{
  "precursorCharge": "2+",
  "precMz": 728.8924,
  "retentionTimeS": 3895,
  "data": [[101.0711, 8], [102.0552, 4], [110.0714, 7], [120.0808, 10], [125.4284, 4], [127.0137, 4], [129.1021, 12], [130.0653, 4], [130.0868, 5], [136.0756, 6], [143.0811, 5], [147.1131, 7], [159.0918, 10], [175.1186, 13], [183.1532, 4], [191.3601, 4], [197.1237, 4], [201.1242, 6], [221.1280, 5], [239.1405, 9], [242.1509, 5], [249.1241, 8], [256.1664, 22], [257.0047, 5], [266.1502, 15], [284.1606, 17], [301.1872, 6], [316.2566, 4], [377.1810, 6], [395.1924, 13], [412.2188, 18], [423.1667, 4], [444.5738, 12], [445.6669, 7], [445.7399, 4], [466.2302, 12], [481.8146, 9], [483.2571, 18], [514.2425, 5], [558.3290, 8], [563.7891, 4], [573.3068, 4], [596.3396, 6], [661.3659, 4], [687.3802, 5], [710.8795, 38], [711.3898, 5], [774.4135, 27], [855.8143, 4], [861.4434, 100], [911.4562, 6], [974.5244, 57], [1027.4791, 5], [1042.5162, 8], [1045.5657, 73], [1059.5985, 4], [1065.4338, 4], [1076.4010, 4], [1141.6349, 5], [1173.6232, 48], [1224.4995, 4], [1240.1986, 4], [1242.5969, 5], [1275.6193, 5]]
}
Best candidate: [+42.0106]-QLQALSSELAQAR, 0.99
PTMs: acetylation on the N-terminus; Chemical formula: C61H105N19O22; Monoisotopic mass: 1455.7682 Da; Source protein: Radixin (RDX, P35241); Neutral mass: 1455.770 Da
Peak identities:
101.0711	imm Q
102.0552	imm E
143.0811	a1
175.1186	y1
201.1242	internal-LS
242.1509	internal-LQ
256.1664	a2
266.1502	b2-H2O
284.1606	b2
395.1924	b3-NH3
412.2188	b3
466.2302	b4-NH3
483.2571	b4
596.3396	b5
687.3802	y6
774.4135	y7
861.4434	y8
974.5244	y9
1045.5657	y10
1173.6232	y11

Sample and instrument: Source species: Homo sapiens. The peptides come from proteins digested with trypsin. Fragment ions were generated by HCD.